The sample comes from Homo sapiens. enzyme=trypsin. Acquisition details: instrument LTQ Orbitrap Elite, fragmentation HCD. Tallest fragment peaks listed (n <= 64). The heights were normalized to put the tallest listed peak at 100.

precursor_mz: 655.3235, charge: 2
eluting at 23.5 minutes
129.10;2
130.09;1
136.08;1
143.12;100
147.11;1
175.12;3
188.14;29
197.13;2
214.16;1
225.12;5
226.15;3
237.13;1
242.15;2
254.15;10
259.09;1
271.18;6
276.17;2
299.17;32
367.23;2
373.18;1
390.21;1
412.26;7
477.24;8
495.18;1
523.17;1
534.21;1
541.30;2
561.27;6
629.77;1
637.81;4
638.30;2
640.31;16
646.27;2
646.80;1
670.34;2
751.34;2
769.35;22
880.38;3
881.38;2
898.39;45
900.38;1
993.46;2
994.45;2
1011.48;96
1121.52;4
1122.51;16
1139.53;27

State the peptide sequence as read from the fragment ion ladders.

For precursor m/z 655.3235 and charge 2+: neutral mass 1308.632 Da.

y series, read from the C-terminus, starting from water plus a proton (19.018):
y1 175.12: +156.10 = R
y2 276.17: +101.05 = T
y3 390.21: +114.04 = N
y4 477.24: +87.03 = S
y5 640.31: +163.07 = Y
y6 769.35: +129.04 = E
y7 898.39: +129.04 = E
y8 1011.48: +113.09 = L/I
y9 1139.53: +128.05 = Q
Last y -> MH+ (whole peptide): 170.11 = L/I with the terminal +57.02

b series (read from the N-terminus; start 1.007, a proton):
b 299.17: +298.16 = a stretch of undetermined residues
b 412.26: +113.09 = L/I
b 541.30: +129.04 = E
b 670.34: +129.04 = E

The match is the peptide (cam)-IQLEEYSNTR. Its calculated mass is 1308.631 Da. The mass differences alone cannot distinguish L from I.

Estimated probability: 85%
Assigned peaks:
mz,ion
143.12,a1
1011.48,y8
898.39,y7
299.17,b2
1139.53,y9
769.35,y6
1122.51,y9-NH3
640.31,y5
477.24,y4
412.26,b3
561.27,y9-H2O++
271.18,a2
1121.52,y9-H2O
175.12,y1
880.38,y7-H2O
994.45,y8-NH3
993.46,y8-H2O
276.17,y2
242.15,internal-QL
541.30,b4
751.34,y6-H2O
670.34,b5
390.21,y3
373.18,y3-NH3
214.16,internal-QL-CO
259.09,internal-EE
136.08,imm Y